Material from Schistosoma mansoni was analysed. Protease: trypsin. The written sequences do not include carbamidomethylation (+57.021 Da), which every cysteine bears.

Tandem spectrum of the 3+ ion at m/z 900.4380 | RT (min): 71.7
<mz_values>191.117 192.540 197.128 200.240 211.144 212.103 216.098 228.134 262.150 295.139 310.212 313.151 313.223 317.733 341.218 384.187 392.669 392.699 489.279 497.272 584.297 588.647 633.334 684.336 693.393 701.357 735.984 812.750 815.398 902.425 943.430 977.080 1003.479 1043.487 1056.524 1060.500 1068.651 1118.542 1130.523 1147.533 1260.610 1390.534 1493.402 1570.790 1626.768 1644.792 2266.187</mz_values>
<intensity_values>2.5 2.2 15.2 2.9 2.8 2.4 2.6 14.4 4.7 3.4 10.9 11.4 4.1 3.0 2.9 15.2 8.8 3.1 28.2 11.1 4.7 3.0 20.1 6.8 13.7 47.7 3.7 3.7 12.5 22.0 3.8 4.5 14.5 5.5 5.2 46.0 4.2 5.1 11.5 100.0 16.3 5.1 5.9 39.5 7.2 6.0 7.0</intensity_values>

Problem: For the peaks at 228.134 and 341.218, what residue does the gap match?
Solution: The gap amounts to 113.084; the matching residue is leucine or isoleucine (L/I) at residue mass 113.084.

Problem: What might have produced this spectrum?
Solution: GGLLDCMPVLPTNALSGTSNPDNLSR, probability 90%

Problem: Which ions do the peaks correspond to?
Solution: 197.128 internal PV, 211.144 internal LP, 212.103 internal NP, 216.098 internal TN, 228.134 b3, 262.150 y2, 295.139 internal PTN-H2O, 310.212 internal PVL, 313.151 internal PTN, 313.223 a4, 341.218 b4, 384.187 internal PTNA, 489.279 y4, 497.272 internal PTNAL, 684.336 y6-NH3, 701.357 y6, 815.398 y7, 902.425 y8, 943.430 b9, 1003.479 y9, 1056.524 b10, 1060.500 y10, 1147.533 y11, 1260.610 y12, 1626.768 y16-NH3

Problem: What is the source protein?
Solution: AP-1 complex subunit gamma (A0A3Q0KJ72), residues 580 to 605; it is shared, with other genes numbering 1.

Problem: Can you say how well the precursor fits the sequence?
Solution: Expected m/z 900.4424; deviation -4.9 ppm.

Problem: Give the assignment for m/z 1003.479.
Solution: The ion observed at m/z 1003.479 is y9. It represents the last 9 residues (TSNPDNLSR), charge 1+.

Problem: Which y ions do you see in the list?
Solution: y2, y4, y6, y7, y8, y9, y10, y11 and y12.